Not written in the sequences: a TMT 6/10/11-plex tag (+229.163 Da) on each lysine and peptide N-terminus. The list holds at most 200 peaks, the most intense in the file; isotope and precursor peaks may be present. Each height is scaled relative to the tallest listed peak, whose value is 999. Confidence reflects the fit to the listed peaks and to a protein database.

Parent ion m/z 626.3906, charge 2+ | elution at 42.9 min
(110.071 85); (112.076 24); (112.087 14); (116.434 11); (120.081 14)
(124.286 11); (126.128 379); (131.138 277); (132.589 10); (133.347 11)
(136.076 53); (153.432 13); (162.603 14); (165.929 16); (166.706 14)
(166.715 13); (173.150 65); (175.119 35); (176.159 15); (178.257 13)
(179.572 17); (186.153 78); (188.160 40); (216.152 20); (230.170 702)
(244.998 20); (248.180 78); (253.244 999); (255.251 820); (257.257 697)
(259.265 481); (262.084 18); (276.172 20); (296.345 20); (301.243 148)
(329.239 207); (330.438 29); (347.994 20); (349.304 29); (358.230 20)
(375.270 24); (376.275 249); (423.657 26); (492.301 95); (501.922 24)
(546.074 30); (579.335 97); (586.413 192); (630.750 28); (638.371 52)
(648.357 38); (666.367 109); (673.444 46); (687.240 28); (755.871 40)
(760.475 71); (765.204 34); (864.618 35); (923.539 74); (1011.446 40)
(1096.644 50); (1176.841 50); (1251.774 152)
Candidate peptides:
* VYSSPIK | very strong
Modifications: only the fixed ones
Matched intensity: 41%
Taxon: Pisum sativum
Measured neutral mass: 1250.767 Da
Residues whose order the peaks leave open: P5-I6
Annotated peaks: reporter ion at 126.128, reporter ion at 131.138, imm(Y) at 136.076, cleaved tag at 230.170, a1 at 301.243, b1 at 329.239, y1 at 376.275, b2 at 492.301, b3 at 579.335, y3 at 586.413, a4 at 638.371, b4-H2O at 648.357, b4 at 666.367, y4 at 673.444, y5 at 760.475, y6 at 923.539, parent at 1251.774

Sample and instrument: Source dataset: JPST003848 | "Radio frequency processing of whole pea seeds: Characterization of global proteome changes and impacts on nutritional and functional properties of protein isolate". Organism: Lathyrus oleraceus subsp. oleraceus. Conditions of this sample: material: seed protein isolate. Proteolytic enzyme: trypsin. Instrument: Q Exactive.